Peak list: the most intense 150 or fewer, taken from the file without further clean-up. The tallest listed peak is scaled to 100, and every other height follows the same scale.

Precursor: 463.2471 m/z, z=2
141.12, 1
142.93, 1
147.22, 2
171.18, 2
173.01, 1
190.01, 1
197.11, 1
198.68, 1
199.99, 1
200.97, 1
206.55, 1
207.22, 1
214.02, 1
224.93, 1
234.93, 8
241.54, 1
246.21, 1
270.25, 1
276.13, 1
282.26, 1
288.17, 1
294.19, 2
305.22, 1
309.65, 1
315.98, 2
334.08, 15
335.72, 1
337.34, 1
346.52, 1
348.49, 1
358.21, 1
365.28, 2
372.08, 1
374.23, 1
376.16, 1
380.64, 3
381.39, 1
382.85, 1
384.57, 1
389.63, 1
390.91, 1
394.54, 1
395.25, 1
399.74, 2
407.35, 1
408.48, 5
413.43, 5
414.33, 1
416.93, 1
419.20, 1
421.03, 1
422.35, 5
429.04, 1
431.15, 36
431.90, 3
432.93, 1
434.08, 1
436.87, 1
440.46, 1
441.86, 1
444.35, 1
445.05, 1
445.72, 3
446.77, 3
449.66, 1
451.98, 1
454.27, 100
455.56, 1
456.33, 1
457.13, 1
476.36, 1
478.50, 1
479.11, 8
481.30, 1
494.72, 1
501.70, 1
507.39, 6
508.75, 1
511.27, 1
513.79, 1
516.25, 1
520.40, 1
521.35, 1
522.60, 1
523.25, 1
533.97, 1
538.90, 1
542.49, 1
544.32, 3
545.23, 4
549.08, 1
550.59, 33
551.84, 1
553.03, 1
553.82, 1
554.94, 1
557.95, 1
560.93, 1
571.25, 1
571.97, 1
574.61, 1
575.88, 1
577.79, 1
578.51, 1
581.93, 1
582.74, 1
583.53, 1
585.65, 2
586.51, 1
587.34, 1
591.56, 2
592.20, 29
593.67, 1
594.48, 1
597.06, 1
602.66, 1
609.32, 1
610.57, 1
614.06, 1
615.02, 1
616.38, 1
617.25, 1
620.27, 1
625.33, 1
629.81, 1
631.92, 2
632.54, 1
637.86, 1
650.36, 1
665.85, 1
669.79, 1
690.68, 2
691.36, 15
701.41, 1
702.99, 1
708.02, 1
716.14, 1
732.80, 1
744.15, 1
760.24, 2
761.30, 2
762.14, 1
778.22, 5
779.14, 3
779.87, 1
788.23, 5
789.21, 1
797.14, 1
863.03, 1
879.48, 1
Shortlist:
1. M[Oxidation]SVLNAFK [99%]
Chemical formula: C41H68N10O12S; Theoretical neutral mass: 924.4739 Da; Source protein: DEAD-box ATP-dependent RNA helicase CshA (cshA, A0A2T5IF61); Location: 279-286; Species: Trichococcus patagoniensis
Labelled peaks:
294.19  y2+
365.28  y3+
479.11  y4+
592.20  y5+
691.36  y6+
778.22  y7+
234.93  b2+
334.08  b3+
380.64  y7-H2O++
454.27  precursor-H2O++

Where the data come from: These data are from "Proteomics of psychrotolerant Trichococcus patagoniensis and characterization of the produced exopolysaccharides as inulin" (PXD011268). Sample origin: Trichococcus patagoniensis. Conditions of this sample: strain: DSM 18806T; material: cells; treatment: growth at 0 °C; extract: French press lysate, in-gel tryptic digest; fraction: gel slice b. Digested with trypsin. The mass spectrometer used was LTQ Orbitrap, with CID as the fragmentation method. Fragment masses are of low resolution, good to about 0.5 m/z.